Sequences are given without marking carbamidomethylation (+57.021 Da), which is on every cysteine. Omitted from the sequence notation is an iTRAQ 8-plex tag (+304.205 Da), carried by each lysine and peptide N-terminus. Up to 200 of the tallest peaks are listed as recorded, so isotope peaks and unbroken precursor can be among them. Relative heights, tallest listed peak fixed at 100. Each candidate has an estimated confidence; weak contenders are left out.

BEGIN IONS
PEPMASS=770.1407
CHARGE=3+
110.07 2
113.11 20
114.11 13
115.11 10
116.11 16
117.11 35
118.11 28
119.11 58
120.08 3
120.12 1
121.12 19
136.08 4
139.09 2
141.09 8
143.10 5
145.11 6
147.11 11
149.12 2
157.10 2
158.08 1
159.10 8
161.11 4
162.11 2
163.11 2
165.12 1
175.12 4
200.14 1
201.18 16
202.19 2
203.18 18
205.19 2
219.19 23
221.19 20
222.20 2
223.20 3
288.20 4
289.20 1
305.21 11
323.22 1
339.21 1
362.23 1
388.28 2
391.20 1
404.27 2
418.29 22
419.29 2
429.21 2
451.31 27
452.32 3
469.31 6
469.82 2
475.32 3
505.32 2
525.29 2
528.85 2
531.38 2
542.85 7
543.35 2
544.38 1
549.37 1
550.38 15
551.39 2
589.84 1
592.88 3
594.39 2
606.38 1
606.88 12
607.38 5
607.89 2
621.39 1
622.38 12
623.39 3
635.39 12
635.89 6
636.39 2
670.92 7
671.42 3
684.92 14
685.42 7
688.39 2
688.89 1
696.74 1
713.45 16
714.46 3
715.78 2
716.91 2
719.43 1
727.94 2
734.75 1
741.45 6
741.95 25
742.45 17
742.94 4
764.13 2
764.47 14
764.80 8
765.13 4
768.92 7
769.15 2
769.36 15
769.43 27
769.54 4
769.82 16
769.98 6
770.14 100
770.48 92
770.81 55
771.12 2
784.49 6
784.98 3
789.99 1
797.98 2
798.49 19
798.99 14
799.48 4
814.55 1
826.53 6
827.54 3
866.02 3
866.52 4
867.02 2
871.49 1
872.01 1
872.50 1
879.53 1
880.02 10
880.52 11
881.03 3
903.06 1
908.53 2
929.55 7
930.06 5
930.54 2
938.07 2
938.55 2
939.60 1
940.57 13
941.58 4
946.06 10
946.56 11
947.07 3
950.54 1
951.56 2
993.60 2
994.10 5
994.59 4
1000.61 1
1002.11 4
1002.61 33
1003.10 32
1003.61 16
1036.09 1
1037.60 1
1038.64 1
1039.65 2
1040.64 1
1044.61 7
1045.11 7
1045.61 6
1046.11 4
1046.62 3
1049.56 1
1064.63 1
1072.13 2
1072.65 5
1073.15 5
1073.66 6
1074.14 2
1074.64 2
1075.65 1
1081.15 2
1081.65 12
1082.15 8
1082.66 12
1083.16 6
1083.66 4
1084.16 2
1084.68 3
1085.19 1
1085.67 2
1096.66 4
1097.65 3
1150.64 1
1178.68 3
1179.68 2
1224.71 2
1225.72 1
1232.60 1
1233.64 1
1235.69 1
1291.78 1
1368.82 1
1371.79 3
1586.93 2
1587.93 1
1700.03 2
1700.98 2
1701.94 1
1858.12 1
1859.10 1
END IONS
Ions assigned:
770.14  precursor(3+)
770.48  precursor(3+) isotope
119.11  reporter ion
770.81  precursor(3+) 2nd isotope
117.11  reporter ion
118.11  reporter ion
451.31  y1
741.95  b8(2+)
418.29  b1
113.11  reporter ion
121.12  reporter ion
798.49  b9(2+)
742.45  b8(2+) isotope
116.11  reporter ion
713.45  y3
550.38  y2
798.99  b9(2+) isotope
684.92  b7(2+)
764.47  precursor-NH3(3+)
114.11  reporter ion
940.57  y5
606.88  b5(2+)
635.39  b6(2+)
880.52  b10(2+) isotope
946.56  y11(2+) isotope
946.06  y11(2+)
880.02  b10(2+)
115.11  reporter ion
764.80  precursor-NH3(3+) isotope
685.42  b7(2+) isotope
929.55  b11(2+)
542.85  b4(2+)
469.31  b3(2+)
826.53  y4
635.89  b6(2+) isotope
607.38  b5(2+) isotope
930.06  b11(2+) isotope
742.94  b8(2+) 2nd isotope
136.08  Y immonium
799.48  b9(2+) 2nd isotope
941.58  y5 isotope
1096.66  y7
765.13  precursor-NH3(3+) 2nd isotope
947.07  y11(2+) 2nd isotope
714.46  y3 isotope
452.32  y1 isotope
1371.79  y9
636.39  b6(2+) 2nd isotope
419.29  b1 isotope
764.13  precursor-H2O(3+)
157.10  internal-GV
551.39  y2 isotope
505.32  b2
469.82  b3(2+) isotope
543.35  b4(2+) isotope
607.89  b5(2+) 2nd isotope
1224.71  y8
1039.65  y6
120.12  reporter ion
1225.72  y8 isotope
Plausible peptides:
1) ISKFQGVNLYVK, 99%
Modifications: only the fixed ones
Elemental formula: C87[13C]21H178N25[15N]3O26
Monoisotopic mass: 2307.4083 Da
Share of listed intensity explained: 58%
Bonds covered: 11 of 11
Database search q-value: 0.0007
Protein: Polyadenylate-binding protein (PHATRDRAFT_23959, B7GDQ3)
Position in protein: 321-332
Neutral mass: 2307.400 Da

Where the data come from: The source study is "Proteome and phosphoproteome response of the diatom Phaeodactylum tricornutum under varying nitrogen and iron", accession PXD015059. Source organism: Phaeodactylum tricornutum. Sample details: material: cells. Proteins were digested with trypsin. The instrument used was LTQ Orbitrap Velos.